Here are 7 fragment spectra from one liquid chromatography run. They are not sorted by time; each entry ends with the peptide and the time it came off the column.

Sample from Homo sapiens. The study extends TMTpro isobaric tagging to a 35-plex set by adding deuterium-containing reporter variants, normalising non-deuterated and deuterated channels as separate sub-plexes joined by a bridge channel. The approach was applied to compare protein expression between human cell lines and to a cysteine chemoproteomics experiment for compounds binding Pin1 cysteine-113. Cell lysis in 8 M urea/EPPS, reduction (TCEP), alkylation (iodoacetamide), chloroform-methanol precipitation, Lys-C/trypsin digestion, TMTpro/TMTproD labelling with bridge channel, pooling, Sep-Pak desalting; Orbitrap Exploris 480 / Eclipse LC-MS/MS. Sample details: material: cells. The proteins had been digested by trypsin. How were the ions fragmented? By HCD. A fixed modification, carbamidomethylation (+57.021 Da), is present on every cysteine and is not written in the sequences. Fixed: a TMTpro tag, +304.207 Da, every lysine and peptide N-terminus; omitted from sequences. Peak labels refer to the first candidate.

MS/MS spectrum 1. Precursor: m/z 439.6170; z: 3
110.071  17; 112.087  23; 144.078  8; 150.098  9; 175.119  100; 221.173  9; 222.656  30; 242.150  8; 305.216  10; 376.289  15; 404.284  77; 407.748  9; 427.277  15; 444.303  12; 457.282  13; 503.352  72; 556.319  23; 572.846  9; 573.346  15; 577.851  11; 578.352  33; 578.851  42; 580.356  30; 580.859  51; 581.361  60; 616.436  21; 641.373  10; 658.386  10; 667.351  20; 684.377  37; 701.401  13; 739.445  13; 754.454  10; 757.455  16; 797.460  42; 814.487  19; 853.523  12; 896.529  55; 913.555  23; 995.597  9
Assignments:
- y1, 175.119
- y3, 444.303
- y3^2, 222.656
- y4, 573.346
- y5, 701.401
- y6, 814.487
- y6^2, 407.748
- y7, 913.555
- y7^2, 457.282
- b1, 404.284
- b2, 503.352
- b3, 616.436
- y3-17, 427.277
- y4-17, 556.319
- y5-17, 684.377
- y6-17, 797.460
- y7-17, 896.529
- a1, 376.289
- int LQ, 242.150
- imm(R-17), 112.087
- whole tag, 305.216
Match: VVLQELRR
Assignment confidence: secure, 99%
Other contenders: -
Recorded at 34.2 min

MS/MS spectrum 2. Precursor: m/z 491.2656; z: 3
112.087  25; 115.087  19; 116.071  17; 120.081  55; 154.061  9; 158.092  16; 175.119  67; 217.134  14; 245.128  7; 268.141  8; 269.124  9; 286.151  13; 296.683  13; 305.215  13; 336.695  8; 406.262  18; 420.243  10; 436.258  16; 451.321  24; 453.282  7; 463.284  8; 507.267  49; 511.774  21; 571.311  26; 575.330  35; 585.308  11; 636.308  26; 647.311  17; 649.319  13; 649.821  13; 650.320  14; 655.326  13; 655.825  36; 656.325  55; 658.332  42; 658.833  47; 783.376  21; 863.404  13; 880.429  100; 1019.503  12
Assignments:
- y1, 175.119
- y4, 507.267
- y5, 636.308
- y6, 783.376
- y7, 880.429
- b1, 436.258
- b2^2, 296.683
- b6^2, 511.774
- b7^2, 585.308
- y1-17, 158.092
- y2-17, 286.151
- y7-17, 863.404
- y8-17, 1019.503
- b2-17, 575.330
- b3-17^2, 336.695
- int PF-28, 217.134
- int PF, 245.128
- imm(R-17), 112.087
- imm(F), 120.081
- whole tag, 305.215
Match: MRPFEGFQR
Assignment confidence: secure, 99%
Other contenders: -
Recorded at 33.3 min

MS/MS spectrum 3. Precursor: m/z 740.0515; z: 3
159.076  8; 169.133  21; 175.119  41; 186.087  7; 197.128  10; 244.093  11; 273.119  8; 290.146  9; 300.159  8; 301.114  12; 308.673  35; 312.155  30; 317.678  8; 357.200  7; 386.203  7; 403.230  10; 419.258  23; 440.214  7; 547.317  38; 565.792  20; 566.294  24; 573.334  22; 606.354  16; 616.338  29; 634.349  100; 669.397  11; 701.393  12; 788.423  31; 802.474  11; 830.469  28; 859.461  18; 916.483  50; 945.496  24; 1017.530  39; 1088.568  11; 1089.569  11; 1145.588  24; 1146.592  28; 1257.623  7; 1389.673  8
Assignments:
- y1, 175.119
- y2, 290.146
- y3, 403.230
- y5, 573.334
- y6, 701.393
- y7, 788.423
- y8, 859.461
- y9, 916.483
- y10, 1017.530
- y11, 1088.568
- y12, 1145.588
- b1, 419.258
- b2, 547.317
- b3, 634.349
- b5, 830.469
- b6, 945.496
- y2-17, 273.119
- y3-17, 386.203
- b3-18, 616.338
- a3, 606.354
- a5, 802.474
- int TG, 159.076
- int PV-28, 169.133
- int QG, 186.087
- int PV, 197.128
- int DQ, 244.093
- int DQG, 301.114
- int PVD, 312.155
- int PVDQ, 440.214
- y11 M+1, 1089.569
- y12 M+1, 1146.592
Match: NQSPVDQGATGASQGLLDR
Assignment confidence: secure, 99%
Other contenders: -
Recorded at 33.4 min

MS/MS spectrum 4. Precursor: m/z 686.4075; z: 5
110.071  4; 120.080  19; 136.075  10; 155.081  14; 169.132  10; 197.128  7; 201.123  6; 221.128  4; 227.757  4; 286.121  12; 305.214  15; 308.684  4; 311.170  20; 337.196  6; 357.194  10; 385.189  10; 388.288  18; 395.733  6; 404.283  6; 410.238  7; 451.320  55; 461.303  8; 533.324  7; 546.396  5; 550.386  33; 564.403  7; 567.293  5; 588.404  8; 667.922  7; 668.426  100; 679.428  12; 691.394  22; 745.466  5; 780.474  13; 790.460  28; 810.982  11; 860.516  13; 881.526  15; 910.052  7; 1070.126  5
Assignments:
- y1, 451.320
- y2, 550.386
- y3, 679.428
- y4, 780.474
- y5, 881.526
- b1, 404.283
- b2, 533.324
- b4, 691.394
- b5, 790.460
- b7^2, 668.426
- b9^2, 745.466
- b10^2, 810.982
- b11^2, 860.516
- b12^2, 910.052
- int PG, 155.081
- int PV-28, 169.132
- int PV, 197.128
- int VT, 201.123
- int PGM, 286.121
- int PVN, 311.170
- int PGMV, 385.189
- int PVNV, 410.238
- imm(F), 120.080
- whole tag, 305.214
Match: VETGVLKPGMVVTFAPVNVTTEVK
Assignment confidence: secure, 99%
Other contenders: -
Recorded at 87.9 min

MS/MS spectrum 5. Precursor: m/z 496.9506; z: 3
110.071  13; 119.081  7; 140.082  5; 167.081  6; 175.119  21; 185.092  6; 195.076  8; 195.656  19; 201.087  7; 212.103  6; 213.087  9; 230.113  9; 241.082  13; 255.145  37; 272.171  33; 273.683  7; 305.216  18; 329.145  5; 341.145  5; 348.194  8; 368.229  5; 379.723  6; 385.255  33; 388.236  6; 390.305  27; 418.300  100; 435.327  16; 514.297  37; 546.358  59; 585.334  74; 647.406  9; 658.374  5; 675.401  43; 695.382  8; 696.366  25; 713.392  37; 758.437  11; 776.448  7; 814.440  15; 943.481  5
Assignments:
- y1, 175.119
- y2, 272.171
- y3, 385.255
- y4, 514.297
- y5, 585.334
- y6, 713.392
- y7, 814.440
- y8, 943.481
- b1, 418.300
- b2, 546.358
- b3, 675.401
- b4, 776.448
- y2-17, 255.145
- y3-17, 368.229
- y6-18, 695.382
- y6-17, 696.366
- y6-18^2, 348.194
- b3-17, 658.374
- b4-18, 758.437
- a1, 390.305
- a3, 647.406
- int AE, 201.087
- int TQ-18, 212.103
- int TQ, 230.113
- int QAE, 329.145
- whole tag, 305.216
Match: IQETQAELPR
Assignment confidence: secure, 99%
Other contenders: -
Recorded at 30.3 min

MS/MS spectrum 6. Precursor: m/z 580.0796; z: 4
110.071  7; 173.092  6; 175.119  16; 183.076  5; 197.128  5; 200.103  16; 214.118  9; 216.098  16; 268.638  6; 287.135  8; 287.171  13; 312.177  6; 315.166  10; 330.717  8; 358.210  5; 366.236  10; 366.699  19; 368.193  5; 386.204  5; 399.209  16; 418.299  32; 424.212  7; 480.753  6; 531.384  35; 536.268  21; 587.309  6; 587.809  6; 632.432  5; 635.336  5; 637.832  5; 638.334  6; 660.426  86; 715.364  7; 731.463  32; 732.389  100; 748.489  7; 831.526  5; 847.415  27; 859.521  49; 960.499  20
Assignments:
- y1, 175.119
- y2, 312.177
- y3, 399.209
- y4, 536.268
- y4^2, 268.638
- y5, 635.336
- y6, 732.389
- y6^2, 366.699
- y7, 847.415
- y7^2, 424.212
- y8, 960.499
- y8^2, 480.753
- y11^2, 587.309
- y12^2, 637.832
- b1, 418.299
- b2, 531.384
- b3, 660.426
- b4, 731.463
- b5, 859.521
- y6-17, 715.364
- a3, 632.432
- a5, 831.526
- int AT, 173.092
- int PV, 197.128
- int AQ, 200.103
- int GGV, 214.118
- int TGG, 216.098
- int ATGG, 287.135
- int TGGV, 315.166
- imm(H), 110.071
- y11^2 M+1, 587.809
- y12^2 M+1, 638.334
Match: LLEAQIATGGVIDPVHSHR
Assignment confidence: secure, 99%
Other contenders: -
Recorded at 60.6 min

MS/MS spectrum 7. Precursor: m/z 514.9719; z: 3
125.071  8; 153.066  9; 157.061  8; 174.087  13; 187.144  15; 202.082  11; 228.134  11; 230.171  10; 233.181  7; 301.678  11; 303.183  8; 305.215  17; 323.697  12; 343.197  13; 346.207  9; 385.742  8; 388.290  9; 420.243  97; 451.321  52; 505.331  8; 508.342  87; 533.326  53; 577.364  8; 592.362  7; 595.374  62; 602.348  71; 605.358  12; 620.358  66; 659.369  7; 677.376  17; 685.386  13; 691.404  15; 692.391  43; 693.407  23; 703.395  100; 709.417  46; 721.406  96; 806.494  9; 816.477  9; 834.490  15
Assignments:
- y1, 451.321
- y2, 508.342
- y3, 595.374
- y4, 709.417
- b1, 420.243
- b2, 533.326
- b3, 620.358
- b4, 721.406
- b5, 834.490
- y3-18, 577.364
- y4-18, 691.404
- y4-17, 692.391
- y4-18^2, 346.207
- b3-18, 602.348
- b4-18, 703.395
- b5-18, 816.477
- a2, 505.331
- a3, 592.362
- a4, 693.407
- a5, 806.494
- int NS-28, 174.087
- int NS, 202.082
- int LN, 228.134
- whole tag, 305.215
Match: DISTLNSGK
Assignment confidence: secure, 99%
Other contenders: -
Recorded at 30.7 min